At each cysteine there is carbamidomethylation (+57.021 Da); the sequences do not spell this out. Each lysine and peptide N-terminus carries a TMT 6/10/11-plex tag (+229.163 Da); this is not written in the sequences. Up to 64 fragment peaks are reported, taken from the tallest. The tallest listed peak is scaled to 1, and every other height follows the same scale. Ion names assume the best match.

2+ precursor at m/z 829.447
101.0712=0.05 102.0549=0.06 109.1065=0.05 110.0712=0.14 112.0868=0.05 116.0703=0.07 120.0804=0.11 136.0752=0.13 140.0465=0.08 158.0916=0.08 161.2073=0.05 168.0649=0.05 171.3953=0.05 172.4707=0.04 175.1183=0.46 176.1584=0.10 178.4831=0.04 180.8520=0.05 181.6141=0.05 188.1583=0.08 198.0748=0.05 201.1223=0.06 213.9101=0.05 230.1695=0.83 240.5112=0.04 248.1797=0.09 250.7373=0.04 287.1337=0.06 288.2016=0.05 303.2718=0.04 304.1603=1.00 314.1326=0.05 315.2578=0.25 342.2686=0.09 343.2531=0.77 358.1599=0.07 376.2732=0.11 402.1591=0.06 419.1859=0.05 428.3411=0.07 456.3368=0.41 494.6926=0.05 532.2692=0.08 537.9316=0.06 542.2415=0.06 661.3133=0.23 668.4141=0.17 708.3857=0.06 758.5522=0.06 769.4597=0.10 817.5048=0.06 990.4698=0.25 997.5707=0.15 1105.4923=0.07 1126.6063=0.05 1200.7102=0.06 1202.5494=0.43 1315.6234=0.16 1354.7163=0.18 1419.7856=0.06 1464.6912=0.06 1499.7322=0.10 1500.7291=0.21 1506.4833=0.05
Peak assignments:
175.12	y1 +R
304.16	y2 +E
419.19	y3 +D
532.27	y4 +I
661.31	y5 +E
990.47	y8 +TLD
1105.49	y9 +D
1202.55	y10 +P
1315.62	y11 +L
343.25	b1 +I
456.34	b2 +L
668.41	b4 +PD
769.46	b5 +T
997.57	b7 +LD
1126.61	b8 +E
1354.72	b10 +ID
158.09	y1-NH3
287.13	y2-NH3
402.16	y3-NH3
315.26	a1
428.34	a2
314.13	PDT internal
358.16	LDE internal
542.24	PDTLD internal
102.05	immonium E
112.09	immonium R-NH3
230.17	whole tag
Proposed sequence: ILPDTLDEIDER - 0.99
Monoisotopic mass: 1656.8773 Da
Intensity explained: 70%
Protein's organism: Nematostella vectensis
Stretches of unproven order: L6-D7

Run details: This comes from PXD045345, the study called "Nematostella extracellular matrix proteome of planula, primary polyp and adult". The origin of the sample is Nematostella vectensis. Sample details: material: decellularized mesoglea (extracellular matrix). Protein cleavage by trypsin. Mass spectrometer used: Q Exactive.